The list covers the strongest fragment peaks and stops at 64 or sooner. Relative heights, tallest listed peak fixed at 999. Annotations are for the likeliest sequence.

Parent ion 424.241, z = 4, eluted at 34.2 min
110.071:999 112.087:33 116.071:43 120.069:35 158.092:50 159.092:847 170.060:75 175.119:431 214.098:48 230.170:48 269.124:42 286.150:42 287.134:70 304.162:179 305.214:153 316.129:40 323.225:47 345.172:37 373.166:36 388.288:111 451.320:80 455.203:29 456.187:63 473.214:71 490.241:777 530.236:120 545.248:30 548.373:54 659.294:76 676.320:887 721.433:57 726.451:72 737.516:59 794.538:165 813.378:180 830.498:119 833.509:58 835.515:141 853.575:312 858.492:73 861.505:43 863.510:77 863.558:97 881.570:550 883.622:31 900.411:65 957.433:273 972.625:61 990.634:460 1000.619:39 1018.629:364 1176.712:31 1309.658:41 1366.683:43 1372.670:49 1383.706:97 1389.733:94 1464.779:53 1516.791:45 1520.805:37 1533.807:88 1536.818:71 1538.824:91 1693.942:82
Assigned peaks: {"y1 +R": 175.119, "y2 +E": 304.162, "y3 +W": 490.241, "y4 +W": 676.320, "y5 +H": 813.378, "y6 +S": 900.411, "y7 +G": 957.433, "b1 +[TMTpro]-K[TMTpro]": 737.516, "b2 +G": 794.538, "b3 +S": 881.570, "b4 +H": 1018.629, "y1-NH3": 158.092, "y2-H2O": 286.150, "y2-NH3": 287.134, "y3-NH3": 473.214, "y4-NH3": 659.294, "b3-H2O": 863.558, "b4-H2O": 1000.619, "a3": 853.575, "a4": 990.634, "precursor": 1693.942, "WE internal": 316.129, "WW-CO internal": 345.172, "WW internal": 373.166, "H immonium": 110.071, "R-NH3 immonium": 112.087, "W immonium": 159.092, "intact tag": 305.214}
Best match: [TMTpro]-K[TMTpro]GSHWWER (0.99)
Modified residues: a TMTpro tag on the N-terminus and a TMTpro tag on K1
Formula: C66[13C]14H118N18[15N]4O18
Monoisotopic mass: 1692.9346 Da
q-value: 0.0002
Protein match: Very-long-chain (3R)-3-hydroxyacyl-CoA dehydratase (Hacd3, A6J5D7)
Species: Rattus norvegicus

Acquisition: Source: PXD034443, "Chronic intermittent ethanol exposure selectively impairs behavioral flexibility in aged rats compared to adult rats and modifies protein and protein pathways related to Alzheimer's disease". This one is from Rattus norvegicus. Experimental condition: material: hippocampus; time: young adult (8 weeks old at start); tmt mix: ethanol gavage and water gavage rats; fraction: 14. Proteins were subjected to digestion with trypsin. Data were collected on Q Exactive HF.